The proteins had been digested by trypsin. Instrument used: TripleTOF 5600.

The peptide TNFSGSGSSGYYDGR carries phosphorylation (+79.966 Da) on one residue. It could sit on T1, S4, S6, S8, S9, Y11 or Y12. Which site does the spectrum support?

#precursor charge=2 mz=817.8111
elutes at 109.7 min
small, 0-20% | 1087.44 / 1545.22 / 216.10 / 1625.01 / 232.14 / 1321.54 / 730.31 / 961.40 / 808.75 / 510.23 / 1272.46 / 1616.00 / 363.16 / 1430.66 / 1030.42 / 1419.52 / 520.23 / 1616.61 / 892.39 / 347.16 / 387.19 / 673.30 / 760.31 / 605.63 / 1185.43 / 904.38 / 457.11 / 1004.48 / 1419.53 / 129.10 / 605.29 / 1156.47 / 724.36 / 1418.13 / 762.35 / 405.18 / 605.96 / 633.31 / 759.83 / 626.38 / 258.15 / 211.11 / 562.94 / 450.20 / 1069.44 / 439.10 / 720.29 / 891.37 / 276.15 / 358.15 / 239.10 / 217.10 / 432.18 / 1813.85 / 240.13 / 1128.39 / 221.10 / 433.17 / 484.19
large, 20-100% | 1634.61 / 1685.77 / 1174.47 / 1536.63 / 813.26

S6 accounts for b4 at 450.20, y10 at 1128.39 and y11 at 1185.43, which S4 cannot do. Compatible with y8 at 904.38 and y9 at 961.40: S6. Not compatible: S8. Ion(s) y8 at 904.38 and y9 at 961.40: match for S6, no match for S9. The site of modification is S6; the peptide is TNFSGS(ph)GSSGYYDGR.

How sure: 99%
Assigned peaks: prec (1634.61); y12-H3PO4 (1174.47); y11-H3PO4 (1087.44); b2 (216.10); y2 (232.14); y13-H3PO4 (1321.54); y6 (730.31); y9 (961.40); y4 (510.23); y12 (1272.46); b3 (363.16); y10-H3PO4 (1030.42); y13 (1419.52); y3 (347.16); y5 (673.30); y11 (1185.43); y8 (904.38); b4 (450.20); b8-H3PO4 (720.29); b4-H2O (432.18); y10 (1128.39); b4-NH3 (433.17)